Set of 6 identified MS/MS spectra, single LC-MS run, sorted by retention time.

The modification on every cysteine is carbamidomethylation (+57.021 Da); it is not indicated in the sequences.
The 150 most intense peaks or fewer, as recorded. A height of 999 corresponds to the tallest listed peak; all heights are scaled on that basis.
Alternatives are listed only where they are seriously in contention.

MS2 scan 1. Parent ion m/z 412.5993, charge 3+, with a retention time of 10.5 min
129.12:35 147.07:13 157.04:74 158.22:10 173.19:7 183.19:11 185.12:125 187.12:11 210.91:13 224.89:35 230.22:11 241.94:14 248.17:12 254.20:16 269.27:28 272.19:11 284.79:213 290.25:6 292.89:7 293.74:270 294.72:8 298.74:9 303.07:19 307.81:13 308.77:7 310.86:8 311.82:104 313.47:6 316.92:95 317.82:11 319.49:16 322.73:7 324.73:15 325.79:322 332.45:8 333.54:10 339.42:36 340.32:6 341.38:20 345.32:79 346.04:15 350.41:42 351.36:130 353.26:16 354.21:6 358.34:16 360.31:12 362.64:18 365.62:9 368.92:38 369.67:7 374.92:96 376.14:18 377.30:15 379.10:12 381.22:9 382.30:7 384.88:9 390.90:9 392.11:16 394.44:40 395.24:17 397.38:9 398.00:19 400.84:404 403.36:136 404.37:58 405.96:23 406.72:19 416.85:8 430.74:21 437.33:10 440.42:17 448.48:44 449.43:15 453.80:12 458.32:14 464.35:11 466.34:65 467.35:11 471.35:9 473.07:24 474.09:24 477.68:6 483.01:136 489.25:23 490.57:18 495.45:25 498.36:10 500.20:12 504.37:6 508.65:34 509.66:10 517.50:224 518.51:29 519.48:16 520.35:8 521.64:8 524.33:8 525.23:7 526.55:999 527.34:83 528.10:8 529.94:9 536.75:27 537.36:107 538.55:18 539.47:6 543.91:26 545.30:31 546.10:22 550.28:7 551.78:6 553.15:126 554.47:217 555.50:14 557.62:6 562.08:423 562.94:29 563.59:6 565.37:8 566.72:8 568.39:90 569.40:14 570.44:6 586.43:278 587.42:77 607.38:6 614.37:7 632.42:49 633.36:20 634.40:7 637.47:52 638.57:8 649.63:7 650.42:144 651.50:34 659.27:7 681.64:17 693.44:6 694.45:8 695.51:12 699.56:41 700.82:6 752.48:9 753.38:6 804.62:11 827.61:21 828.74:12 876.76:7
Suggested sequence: LASHKLPIKTK
Estimated probability: 99%
Modifications: none | Bonds covered: 7 of 10 | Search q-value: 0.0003 | From protein: Large ribosomal subunit protein uL16 (rplP, P14577) | Residues: 120-130 | Species: Bacillus subtilis
Peak labels: 489.25 y4, 586.43 y5, 293.74 y5++, 699.56 y6, 350.41 y6++, 827.61 y7, 483.01 y8++, 526.55 y9++, 351.36 y9+++, 562.08 y10++, 185.12 b2, 537.36 b5, 269.27 b5++, 650.42 b6, 325.79 b6++, 129.12 y1-H2O, 568.39 y5-H2O, 284.79 y5-H2O++, 517.50 y9-H2O++, 553.15 y10-H2O++, 632.42 b6-H2O, 538.55 b5 isotope, 569.40 y5-H2O isotope, 587.42 y5 isotope, 633.36 b6-H2O isotope, 651.50 b6 isotope, 828.74 y7 isotope

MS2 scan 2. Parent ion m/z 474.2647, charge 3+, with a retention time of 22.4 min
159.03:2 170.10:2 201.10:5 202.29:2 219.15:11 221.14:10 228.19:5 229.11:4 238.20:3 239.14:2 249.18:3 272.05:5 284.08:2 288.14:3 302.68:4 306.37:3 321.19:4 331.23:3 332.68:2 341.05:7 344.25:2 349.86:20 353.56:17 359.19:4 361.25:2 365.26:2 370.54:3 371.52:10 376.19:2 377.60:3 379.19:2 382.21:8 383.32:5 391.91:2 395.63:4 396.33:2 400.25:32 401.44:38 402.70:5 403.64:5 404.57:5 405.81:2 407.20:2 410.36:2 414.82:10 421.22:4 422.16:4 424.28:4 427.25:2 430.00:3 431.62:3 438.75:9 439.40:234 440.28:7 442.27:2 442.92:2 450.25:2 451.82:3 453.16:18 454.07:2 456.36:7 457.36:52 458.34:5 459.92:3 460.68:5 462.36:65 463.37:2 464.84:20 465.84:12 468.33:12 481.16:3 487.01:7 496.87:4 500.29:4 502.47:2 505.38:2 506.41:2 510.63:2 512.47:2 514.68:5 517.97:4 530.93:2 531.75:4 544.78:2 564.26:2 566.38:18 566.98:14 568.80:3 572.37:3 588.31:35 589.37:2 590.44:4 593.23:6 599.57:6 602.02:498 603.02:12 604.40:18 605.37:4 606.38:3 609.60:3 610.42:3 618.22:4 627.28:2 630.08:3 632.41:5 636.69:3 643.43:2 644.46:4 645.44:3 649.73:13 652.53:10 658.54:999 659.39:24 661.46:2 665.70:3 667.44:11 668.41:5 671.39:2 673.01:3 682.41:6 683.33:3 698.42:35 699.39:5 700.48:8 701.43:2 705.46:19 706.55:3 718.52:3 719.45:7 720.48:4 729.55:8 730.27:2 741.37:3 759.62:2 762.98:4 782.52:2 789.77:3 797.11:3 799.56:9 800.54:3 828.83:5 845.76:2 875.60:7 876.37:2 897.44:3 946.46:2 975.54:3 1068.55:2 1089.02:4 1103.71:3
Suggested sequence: VKKGEGVTFGGAALS
Estimated probability: 90%
Modifications: none | Bonds covered: 3 of 14 | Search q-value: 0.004 | From protein: Phosphoribosylformylglycinamidine cyclo-ligase (purM, P12043) | Residues: 332-346 | Species: Bacillus subtilis
Peak labels: 698.42 b7, 602.02 b13++, 658.54 b14++, 439.40 b14+++, 457.36 y6-H2O, 588.31 y13-H2O++, 458.34 y6-H2O isotope, 699.39 b7 isotope

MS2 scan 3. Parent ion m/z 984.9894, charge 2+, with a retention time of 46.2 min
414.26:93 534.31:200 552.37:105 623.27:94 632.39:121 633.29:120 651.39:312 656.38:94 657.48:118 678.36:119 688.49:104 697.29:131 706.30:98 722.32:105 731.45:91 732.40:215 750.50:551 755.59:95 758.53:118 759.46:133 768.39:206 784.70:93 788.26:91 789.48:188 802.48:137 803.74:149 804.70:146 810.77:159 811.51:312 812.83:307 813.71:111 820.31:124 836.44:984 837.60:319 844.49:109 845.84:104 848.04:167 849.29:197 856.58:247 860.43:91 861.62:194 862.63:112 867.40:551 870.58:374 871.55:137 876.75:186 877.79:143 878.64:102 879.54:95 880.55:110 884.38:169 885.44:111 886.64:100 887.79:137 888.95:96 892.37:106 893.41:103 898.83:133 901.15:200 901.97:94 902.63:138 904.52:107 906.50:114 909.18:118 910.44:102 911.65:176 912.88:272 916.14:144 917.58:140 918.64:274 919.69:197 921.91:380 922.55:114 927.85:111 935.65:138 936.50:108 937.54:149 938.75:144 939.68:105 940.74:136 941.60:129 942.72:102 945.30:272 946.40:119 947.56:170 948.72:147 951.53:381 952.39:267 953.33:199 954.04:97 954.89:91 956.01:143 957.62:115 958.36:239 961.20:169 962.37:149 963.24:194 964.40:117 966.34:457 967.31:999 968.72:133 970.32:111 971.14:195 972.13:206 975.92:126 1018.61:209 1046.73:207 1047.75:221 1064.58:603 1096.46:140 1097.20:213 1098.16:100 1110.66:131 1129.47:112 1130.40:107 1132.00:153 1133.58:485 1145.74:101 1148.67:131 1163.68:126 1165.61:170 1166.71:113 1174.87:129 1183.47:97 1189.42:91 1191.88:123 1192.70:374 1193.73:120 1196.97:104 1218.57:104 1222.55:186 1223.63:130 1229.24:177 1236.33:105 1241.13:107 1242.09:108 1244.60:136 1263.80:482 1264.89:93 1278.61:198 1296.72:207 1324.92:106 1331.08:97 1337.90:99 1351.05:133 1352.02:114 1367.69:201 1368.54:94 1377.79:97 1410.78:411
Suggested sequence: GGDDTLFAKIDGTVKFER
Estimated probability: 99%
Modifications: none | Bonds covered: 8 of 17 | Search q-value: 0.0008 | From protein: Large ribosomal subunit protein bL27 (rpmA, P05657) | Residues: 62-79 | Species: Bacillus subtilis
Peak labels: 836.44 y7, 951.53 y8, 1064.58 y9, 1192.70 y10, 1263.80 y11, 1410.78 y12, 812.83 y14++, 870.58 y15++, 706.30 b7, 1018.61 b10, 1133.58 b11, 678.36 y5 or a7, 837.60 y7 isotope, 952.39 y8 isotope, 1193.73 y10 isotope, 1264.89 y11 isotope

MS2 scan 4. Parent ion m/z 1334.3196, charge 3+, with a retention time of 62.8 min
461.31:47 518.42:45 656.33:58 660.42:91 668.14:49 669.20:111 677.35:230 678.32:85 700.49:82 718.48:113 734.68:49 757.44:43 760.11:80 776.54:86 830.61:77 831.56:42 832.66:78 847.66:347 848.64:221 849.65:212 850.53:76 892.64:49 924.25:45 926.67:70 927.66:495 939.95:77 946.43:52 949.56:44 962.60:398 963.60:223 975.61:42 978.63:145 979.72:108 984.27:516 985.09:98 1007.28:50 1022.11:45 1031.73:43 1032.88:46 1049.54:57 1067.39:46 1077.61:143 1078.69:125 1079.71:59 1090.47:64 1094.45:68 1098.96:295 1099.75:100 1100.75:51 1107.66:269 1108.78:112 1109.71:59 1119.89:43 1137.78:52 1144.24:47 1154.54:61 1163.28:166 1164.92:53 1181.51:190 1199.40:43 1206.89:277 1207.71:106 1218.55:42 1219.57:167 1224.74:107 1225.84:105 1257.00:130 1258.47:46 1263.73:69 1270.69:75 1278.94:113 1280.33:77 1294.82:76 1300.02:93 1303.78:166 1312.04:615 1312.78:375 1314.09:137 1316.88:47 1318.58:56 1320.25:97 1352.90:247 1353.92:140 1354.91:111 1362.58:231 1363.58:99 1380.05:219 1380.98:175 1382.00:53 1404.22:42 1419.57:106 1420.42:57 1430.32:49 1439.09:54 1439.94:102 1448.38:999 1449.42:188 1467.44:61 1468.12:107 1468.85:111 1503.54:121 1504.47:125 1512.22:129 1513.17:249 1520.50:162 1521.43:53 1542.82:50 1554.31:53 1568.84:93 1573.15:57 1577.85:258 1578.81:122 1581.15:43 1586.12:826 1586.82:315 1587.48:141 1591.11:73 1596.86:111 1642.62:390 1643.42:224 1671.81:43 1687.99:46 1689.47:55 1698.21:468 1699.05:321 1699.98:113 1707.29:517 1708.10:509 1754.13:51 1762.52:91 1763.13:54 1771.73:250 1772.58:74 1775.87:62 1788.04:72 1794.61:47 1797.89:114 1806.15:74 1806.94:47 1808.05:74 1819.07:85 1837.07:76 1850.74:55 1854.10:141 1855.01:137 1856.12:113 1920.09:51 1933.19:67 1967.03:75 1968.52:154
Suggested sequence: YAILKEIFEGNTPLSENDIGVTEDQFDDAVNFLKR
Estimated probability: 99%
Modifications: none | Bonds covered: 23 of 34 | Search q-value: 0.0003 | From protein: Uncharacterized protein YjcQ (yjcQ, O31639) | Residues: 8-42 | Species: Bacillus subtilis
Peak labels: 677.35 y5, 776.54 y6, 847.66 y7, 962.60 y8, 1077.61 y9, 1224.74 y10, 1352.90 y11, 1596.86 y13, 1854.10 y16, 927.66 y16++, 1967.03 y17, 984.27 y17++, 1098.96 y19++, 1163.28 y20++, 1206.89 y21++, 1312.04 y23++, 1362.58 y24++, 1419.57 y25++, 1512.22 y27++, 1586.12 y28++, 1642.62 y29++, 1707.29 y30++, 461.31 b4, 718.48 b6, 978.63 b8, 1107.66 b9, 1278.94 b11, 1806.15 b16, 1920.09 b17, 1520.50 b27++, 1577.85 b28++, 660.42 y5-NH3, 700.49 b6-H2O, 1788.04 b16-H2O, 1568.84 b28-H2O++, 1698.21 y14 or y30-H2O++, 678.32 y5 isotope, 848.64 y7 isotope, 963.60 y8 isotope, 979.72 b8 isotope, 1108.78 b9 isotope, 1353.92 y11 isotope, 1855.01 y16 isotope

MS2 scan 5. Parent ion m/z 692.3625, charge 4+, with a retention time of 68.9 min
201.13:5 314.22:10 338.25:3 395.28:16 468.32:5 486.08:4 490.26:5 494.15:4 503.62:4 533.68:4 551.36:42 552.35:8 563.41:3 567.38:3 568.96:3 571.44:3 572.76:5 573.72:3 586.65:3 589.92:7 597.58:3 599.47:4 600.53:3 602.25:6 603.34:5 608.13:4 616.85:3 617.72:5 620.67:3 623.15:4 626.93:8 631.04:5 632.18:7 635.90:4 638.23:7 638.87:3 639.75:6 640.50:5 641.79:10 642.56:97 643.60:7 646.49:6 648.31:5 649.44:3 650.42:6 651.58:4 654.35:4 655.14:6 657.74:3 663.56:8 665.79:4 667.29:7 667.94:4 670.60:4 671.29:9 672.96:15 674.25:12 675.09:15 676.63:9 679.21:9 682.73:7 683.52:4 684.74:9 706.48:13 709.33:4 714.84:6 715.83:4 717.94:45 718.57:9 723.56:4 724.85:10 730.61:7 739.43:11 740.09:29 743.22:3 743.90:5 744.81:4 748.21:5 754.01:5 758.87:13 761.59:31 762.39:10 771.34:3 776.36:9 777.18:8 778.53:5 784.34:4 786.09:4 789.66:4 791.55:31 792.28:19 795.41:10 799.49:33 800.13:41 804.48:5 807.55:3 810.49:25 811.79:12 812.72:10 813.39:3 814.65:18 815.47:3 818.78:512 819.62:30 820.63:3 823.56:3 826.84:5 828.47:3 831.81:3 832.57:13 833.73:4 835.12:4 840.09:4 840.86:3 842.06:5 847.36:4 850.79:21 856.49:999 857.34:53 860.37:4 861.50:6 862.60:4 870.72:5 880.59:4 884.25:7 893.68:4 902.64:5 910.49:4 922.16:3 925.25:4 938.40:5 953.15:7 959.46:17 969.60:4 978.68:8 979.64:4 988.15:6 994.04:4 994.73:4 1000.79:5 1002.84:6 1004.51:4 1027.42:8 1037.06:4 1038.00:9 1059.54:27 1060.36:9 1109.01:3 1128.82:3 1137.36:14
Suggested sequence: SLLGNMVEGVSKGFERGLELVGVGYR
Estimated probability: 90%
Modifications: none | Bonds covered: 8 of 25 | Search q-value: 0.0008 | From protein: Large ribosomal subunit protein uL6 (rplF, P46898) | Residues: 71-96 | Species: Bacillus subtilis
Peak labels: 551.36 y5, 717.94 y20+++, 761.59 y21+++, 799.49 y22+++, 818.78 y23+++, 856.49 y24+++, 791.55 b23+++, 810.49 b24+++, 552.35 y5 isotope

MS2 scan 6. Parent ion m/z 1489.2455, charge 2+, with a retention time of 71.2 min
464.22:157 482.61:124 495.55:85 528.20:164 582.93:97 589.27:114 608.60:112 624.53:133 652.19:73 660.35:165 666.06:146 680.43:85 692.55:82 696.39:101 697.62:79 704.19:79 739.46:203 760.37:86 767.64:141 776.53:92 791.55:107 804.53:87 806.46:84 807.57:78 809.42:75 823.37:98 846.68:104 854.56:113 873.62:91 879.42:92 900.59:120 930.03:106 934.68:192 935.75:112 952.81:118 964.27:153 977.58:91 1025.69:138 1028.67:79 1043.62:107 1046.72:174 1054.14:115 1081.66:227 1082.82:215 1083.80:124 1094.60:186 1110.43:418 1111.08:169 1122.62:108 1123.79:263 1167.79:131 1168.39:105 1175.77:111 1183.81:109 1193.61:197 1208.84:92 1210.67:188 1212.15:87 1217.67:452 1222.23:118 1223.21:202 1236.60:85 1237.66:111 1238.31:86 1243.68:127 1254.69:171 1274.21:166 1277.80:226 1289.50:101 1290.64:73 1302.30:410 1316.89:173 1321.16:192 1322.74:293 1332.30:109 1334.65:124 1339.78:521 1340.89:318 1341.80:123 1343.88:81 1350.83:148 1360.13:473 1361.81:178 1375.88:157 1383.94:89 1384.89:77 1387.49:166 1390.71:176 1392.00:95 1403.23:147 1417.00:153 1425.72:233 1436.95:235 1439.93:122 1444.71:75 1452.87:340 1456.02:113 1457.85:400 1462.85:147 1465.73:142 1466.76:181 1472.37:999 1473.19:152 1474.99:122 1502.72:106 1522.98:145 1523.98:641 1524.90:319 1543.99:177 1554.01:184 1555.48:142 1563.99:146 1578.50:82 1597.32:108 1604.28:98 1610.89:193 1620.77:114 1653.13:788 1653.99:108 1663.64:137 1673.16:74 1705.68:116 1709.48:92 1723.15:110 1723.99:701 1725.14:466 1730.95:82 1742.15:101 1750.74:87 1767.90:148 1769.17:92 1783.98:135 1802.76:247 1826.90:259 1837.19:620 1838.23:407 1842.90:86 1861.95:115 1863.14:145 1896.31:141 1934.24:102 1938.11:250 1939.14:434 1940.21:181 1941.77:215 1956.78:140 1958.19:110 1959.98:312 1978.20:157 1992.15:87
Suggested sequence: MENGIVDLPATLAEALEEFKSNEVMVK
Estimated probability: 99%
Modifications: none | Bonds covered: 14 of 26 | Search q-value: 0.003 | From protein: Glutamine synthetase (glnA, P12425) | Residues: 381-407 | Species: Bacillus subtilis
Peak labels: 806.46 y7, 934.68 y8, 1081.66 y9, 1210.67 y10, 1339.78 y11, 1452.87 y12, 1523.98 y13, 1653.13 y14, 1723.99 y15, 1837.19 y16, 1938.11 y17, 1110.43 y20++, 1167.79 y21++, 1302.30 y24++, 1254.69 b12, 1767.90 b17, 1322.74 y11-NH3, 1992.15 y18-NH3, 854.56 b8-H2O, 1237.66 b12-NH3, 935.75 y8 isotope, 1340.89 y11 isotope, 1524.90 y13 isotope, 1653.99 y14 isotope, 1725.14 y15 isotope, 1838.23 y16 isotope

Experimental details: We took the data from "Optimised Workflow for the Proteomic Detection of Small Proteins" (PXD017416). Derived from Bacillus subtilis subsp. subtilis str. 168. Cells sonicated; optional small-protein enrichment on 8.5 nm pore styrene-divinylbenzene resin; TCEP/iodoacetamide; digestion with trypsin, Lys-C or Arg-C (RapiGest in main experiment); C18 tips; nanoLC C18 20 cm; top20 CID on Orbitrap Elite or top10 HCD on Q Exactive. Experimental condition: strain: 168 trp+; material: cells (intracellular proteins); extract: Arg-C digest; method: LTQ Orbitrap Elite, CID. The peptides come from proteins digested with trypsin. Method used for fragmentation: CID. MS2 resolution: low (0.5 m/z tolerance).